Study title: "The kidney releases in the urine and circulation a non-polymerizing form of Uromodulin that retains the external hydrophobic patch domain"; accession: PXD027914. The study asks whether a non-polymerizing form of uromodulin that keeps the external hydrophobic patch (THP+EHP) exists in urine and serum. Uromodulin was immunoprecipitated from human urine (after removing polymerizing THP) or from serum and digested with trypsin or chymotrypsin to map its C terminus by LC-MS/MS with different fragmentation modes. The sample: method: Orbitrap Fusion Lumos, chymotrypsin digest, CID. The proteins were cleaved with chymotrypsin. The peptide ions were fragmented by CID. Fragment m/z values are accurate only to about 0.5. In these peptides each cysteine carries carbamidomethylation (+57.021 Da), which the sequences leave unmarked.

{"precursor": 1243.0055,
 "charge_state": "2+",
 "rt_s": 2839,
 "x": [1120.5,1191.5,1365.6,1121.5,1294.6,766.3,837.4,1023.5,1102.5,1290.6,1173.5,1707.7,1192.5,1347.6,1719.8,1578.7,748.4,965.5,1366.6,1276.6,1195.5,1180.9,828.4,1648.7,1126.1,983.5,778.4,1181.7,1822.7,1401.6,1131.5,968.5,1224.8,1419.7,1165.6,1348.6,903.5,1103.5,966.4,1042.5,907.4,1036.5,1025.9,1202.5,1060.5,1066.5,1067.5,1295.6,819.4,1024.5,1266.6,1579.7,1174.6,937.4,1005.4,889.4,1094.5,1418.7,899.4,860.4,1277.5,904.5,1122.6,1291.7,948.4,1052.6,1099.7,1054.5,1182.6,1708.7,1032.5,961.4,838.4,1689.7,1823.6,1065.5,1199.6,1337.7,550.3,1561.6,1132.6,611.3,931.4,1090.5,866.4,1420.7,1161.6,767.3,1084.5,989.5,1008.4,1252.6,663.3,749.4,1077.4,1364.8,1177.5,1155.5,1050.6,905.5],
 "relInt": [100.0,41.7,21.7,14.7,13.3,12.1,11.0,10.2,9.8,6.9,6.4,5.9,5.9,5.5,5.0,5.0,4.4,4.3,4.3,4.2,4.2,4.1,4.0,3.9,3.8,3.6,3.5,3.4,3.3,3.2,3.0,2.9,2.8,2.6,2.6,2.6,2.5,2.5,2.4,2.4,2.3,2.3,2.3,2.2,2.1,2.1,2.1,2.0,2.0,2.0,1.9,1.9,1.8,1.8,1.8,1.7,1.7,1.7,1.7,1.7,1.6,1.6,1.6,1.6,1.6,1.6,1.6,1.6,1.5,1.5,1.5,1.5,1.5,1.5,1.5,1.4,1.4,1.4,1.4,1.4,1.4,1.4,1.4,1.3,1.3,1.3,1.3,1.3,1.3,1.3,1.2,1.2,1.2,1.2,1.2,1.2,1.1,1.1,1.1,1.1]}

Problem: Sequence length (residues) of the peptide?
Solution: Residues: 22.

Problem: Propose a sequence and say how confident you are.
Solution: YAAEDIDECQVAPGEAPTCDHH - 99%

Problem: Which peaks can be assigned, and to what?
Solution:
748.4  y(6)-H2O
749.4  y(6)-H2O isotope
766.3  y(6)
767.3  y(6) isotope
778.4  b(7)
819.4  y(7)-H2O
837.4  y(7)
838.4  y(7) isotope
907.4  b(8)
966.4  y(8)
968.5  y(17)^2
1023.5  y(9)
1024.5  y(9) isotope
1025.9  y(18)^2
1067.5  b(9)
1102.5  y(10)-H2O
1103.5  y(10)-H2O isotope
1120.5  y(10)
1121.5  y(10) isotope
1126.1  y(20)^2
1173.5  y(11)-H2O
1174.6  y(11)-H2O isotope
1191.5  y(11)
1192.5  y(11) isotope
1195.5  b(10)
1276.6  b(11)-H2O
1290.6  y(12)
1291.7  y(12) isotope
1294.6  b(11)
1295.6  b(11) isotope
1347.6  b(12)-H2O
1365.6  b(12)
1366.6  b(12) isotope
1401.6  y(13)-NH3
1578.7  y(14)
1579.7  y(14) isotope
1648.7  b(15)
1707.7  y(15)
1708.7  y(15) isotope
1719.8  b(16)
1822.7  y(16)
1823.6  y(16) isotope

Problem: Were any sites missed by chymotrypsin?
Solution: Yes, 1; the enzyme did not cut after Y1.

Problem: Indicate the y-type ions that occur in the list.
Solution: y6, y7, y8, y9, y10, y11, y12, y14, y15, y16, y17, y18 and y20.

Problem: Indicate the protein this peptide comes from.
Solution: Mannan-binding lectin serine protease 2 (MASP2, O00187), residues 134 to 155.

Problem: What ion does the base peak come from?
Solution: m/z 1120.5 is due to y(10), that is, the last 10 residues (PGEAPTCDHH), charge 1+.